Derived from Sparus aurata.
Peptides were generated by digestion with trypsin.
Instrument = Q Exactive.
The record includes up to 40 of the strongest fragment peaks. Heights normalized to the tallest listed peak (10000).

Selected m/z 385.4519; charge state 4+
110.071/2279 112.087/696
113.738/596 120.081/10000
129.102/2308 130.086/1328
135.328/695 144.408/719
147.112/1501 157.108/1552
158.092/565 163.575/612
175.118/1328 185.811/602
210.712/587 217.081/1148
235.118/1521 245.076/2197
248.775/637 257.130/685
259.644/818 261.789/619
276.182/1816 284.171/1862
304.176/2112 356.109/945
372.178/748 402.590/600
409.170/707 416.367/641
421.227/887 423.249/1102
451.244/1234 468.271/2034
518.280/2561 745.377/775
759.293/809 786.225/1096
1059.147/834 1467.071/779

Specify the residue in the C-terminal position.
K = lysine.

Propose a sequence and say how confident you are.
  RFFQDEVVPHHK (99%)

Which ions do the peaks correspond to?
  147.112 y1
  284.171 y2
  421.227 y3
  518.280 y4
  259.644 y4^2
  304.176 b2
  451.244 b3
  129.102 y1-H2O
  130.086 y1-NH3
  276.182 a2
  423.249 a3
  217.081 internal-DE-CO
  235.118 internal-PH
  245.076 internal-DE
  372.178 internal-PHH
  110.071 immonium H
  112.087 immonium R-NH3
  120.081 immonium F

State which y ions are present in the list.
y1, y2, y3 and y4.